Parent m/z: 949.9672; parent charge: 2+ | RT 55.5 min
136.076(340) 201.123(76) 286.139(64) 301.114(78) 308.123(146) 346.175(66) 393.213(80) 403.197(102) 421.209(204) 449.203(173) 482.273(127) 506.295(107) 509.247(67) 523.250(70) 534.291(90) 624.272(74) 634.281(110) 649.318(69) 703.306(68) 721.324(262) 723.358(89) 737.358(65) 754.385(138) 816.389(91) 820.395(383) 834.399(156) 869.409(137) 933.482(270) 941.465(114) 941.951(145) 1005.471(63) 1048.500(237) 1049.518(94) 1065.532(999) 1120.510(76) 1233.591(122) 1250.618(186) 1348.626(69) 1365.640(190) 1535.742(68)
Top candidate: LSYGLDGQPVDSANHVLN (0.99)
Calculated mass: 1897.9170 Da; Error: +1.5 ppm; Bond coverage: 9 of 17; Source protein: TonB-dependent receptor (Pden_1368, A1B1S5); Position in protein: 318-335; Organism: Paracoccus denitrificans; Order not shown by the fragments: L1-S2, G7-Q8, P9-V10, S12-N14, H15-N18
What each peak is: y4 = 482.273 | y7 = 754.385 | y8 = 869.409 | y10 = 1065.532 | y12 = 1250.618 | y13 = 1365.640 | y15 = 1535.742 | b2 = 201.123 | b4 = 421.209 | b5 = 534.291 | b6 = 649.318 | b8 = 834.399 | y7-NH3 = 737.358 | y10-NH3 = 1048.500 | y12-NH3 = 1233.591 | b3-H2O = 346.175 | b4-H2O = 403.197 | b8-H2O = 816.389 | a4 = 393.213 | a5 = 506.295 | internal-GLD = 286.139 | internal-DGQ = 301.114 | internal-SYG = 308.123 | internal-YGLD = 449.203 | imm Y = 136.076

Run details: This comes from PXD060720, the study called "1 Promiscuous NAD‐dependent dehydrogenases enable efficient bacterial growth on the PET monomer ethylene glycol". Organism(s): Paracoccus denitrificans SD1. Recorded for this sample: material: cells. Proteins were subjected to digestion with trypsin. Recorded with HCD fragmentation (instrument: Orbitrap Exploris 480).